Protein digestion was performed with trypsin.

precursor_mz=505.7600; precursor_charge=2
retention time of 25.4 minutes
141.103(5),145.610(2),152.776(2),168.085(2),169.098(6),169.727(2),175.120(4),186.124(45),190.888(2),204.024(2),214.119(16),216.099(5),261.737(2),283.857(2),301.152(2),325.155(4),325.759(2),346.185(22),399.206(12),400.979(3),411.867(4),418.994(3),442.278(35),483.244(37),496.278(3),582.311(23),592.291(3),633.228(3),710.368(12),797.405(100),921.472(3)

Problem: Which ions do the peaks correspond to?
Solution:
- 797.41: y7
- 186.12: a2
- 483.24: y4
- 582.31: y5
- 346.19: y3
- 214.12: b2
- 710.37: y6
- 399.21: y7^2
- 216.10: int. SQ
- 175.12: y1
- 301.15: b3

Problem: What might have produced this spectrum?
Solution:
1) NVSQVHGNR (confidence 99%)

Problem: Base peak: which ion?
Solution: Ion: y7. m/z: 797.405. Corresponds to the last 7 residues (SQVHGNR), charge 1+.